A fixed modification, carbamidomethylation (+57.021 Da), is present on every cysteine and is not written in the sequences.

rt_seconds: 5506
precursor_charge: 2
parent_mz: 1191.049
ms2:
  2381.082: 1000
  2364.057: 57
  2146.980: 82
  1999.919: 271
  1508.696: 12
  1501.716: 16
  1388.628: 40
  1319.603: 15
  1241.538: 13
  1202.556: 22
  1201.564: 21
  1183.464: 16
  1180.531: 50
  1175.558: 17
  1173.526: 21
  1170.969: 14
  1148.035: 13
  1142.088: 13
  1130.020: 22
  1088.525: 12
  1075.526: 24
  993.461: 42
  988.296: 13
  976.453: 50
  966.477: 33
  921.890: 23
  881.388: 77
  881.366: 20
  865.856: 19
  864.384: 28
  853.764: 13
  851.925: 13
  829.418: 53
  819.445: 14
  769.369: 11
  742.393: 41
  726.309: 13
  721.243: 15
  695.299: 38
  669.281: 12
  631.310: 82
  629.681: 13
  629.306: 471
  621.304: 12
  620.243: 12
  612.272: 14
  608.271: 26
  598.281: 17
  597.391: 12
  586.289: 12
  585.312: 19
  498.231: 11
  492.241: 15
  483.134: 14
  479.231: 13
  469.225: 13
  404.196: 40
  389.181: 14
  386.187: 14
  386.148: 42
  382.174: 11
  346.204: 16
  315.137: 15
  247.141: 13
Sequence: SFFPESWLWNEESLPQCPK (near certain, 99%)
Matched intensity: 72%
Cleavages seen: 11 of 18
Measured neutral mass: 2380.083 Da
Interpreted peaks:
404.196 → y3
629.306 → y5
742.393 → y6
829.418 → y7
1201.564 → y10
1999.919 → y16
2146.980 → y17
382.174 → b3
479.231 → b4
608.271 → b5
695.299 → b6
881.388 → b7
1180.531 → b9
386.187 → y3-H2O
612.272 → y5-NH3
976.453 → b8-H2O
2381.082 → precursor
386.148 → internal-PQC

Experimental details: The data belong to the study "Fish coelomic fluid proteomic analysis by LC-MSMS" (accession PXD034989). Digestion enzyme: trypsin. Which instrument? timsTOF Pro.